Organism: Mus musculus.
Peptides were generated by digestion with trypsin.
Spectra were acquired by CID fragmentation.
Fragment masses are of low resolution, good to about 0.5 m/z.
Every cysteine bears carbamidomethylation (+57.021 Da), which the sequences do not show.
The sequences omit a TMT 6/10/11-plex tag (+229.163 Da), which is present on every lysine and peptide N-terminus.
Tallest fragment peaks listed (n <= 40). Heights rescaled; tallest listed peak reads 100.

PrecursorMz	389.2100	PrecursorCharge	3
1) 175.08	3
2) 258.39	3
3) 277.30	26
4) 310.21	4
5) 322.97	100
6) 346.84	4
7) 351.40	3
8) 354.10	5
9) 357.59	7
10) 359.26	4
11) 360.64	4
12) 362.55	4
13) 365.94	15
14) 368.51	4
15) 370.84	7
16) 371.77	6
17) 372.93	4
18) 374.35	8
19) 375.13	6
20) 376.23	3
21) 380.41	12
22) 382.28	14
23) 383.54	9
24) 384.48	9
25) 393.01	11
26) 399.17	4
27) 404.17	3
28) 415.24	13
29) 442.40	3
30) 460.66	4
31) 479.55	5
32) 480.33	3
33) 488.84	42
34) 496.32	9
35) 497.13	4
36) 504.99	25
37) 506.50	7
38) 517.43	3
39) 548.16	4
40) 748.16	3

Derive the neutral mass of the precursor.
Taking the proton mass 1.00728 off the m/z and then multiplying by 3 gives 1164.608 Da.

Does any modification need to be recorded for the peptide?
The answer is no.

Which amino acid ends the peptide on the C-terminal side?
Arginine (R)

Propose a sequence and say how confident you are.
EREEFAR (prob. 98%)

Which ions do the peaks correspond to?
175.08  y1
322.97  b3^2
359.26  b1
383.54  precursor-H2O^3
393.01  y3
404.17  y6^2
496.32  b6^2

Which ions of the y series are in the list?
y1, y3 and y6.